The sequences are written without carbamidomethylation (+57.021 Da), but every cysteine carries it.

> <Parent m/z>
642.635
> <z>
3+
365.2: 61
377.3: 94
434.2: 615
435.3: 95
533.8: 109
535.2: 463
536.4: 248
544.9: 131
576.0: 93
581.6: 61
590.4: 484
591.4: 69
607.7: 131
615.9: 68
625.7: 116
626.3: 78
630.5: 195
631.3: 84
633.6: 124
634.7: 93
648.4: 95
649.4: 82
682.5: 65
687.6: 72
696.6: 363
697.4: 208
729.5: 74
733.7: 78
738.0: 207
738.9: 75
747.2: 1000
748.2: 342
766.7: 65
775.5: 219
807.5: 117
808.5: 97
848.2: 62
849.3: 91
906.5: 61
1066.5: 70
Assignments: 434.2 (y4), 535.2 (y5 +T), 648.4 (y6 +L), 849.3 (b7), 906.5 (b8 +G), 1066.5 (b9 +C), 533.8 (b9++), 590.4 (b10++ +I), 696.6 (b12++ +VL), 747.2 (b13++ +T), 775.5 (b14++ +G), 729.5 (y7-H2O), 738.0 (b13-H2O++), 377.3 (y3 or a3), 435.3 (y4 isotope)
Candidates, best first:
  FEKDDDVGCIVLTGSDR - 99%
Elemental formula: C80H128N22O31S | Matched intensity: 59% | Cleavages seen: 8 of 16 | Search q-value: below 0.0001 | Neutral mass: 1924.883 Da | Order not shown by the fragments: F1-V7, S15-R17

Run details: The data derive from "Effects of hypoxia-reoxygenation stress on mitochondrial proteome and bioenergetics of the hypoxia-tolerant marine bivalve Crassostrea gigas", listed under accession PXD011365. This sample is of Magallana gigas origin. Experimental condition: material: gill mitochondria; extract: phosphoprotein-enriched mitochondrial proteins. Protein cleavage by trypsin. Fragment masses are of low resolution, good to about 0.5 m/z.